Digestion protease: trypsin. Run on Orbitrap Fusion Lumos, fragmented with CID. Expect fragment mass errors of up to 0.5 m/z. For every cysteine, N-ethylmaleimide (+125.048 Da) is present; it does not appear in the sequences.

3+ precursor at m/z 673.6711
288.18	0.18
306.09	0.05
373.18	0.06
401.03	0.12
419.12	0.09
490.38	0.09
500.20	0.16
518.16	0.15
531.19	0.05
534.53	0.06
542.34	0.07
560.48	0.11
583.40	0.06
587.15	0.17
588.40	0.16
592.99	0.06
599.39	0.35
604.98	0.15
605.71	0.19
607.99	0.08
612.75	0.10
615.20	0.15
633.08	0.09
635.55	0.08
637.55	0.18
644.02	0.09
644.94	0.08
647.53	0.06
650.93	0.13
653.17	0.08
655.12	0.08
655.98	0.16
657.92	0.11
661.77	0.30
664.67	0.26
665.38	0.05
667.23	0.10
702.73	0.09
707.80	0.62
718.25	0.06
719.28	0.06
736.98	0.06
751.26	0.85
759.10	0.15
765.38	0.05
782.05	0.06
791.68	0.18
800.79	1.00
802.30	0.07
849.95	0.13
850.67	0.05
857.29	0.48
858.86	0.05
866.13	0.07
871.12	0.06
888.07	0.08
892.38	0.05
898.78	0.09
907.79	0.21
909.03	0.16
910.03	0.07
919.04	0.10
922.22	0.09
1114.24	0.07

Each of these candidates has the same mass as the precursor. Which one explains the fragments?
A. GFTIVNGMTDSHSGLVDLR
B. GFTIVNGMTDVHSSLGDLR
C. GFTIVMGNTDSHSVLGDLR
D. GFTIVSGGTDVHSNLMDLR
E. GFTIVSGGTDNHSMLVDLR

Answer: E

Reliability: 99%
Fragment assignments: 800.79 [y15^2], 751.26 [y14^2], 707.80 [y13^2], 857.29 [y16^2], 907.79 [y17^2], 605.71 [y17^3], 637.55 [b13^2], 288.18 [y2], 587.15 [b6-18], 500.20 [b5-18], 518.16 [b5], 759.10 [b15^2], 615.20 [y5], 650.93 [y11^2], 401.03 [b4-18], 702.73 [b14^2], 419.12 [b4], 802.30 [b9-18], 306.09 [b3]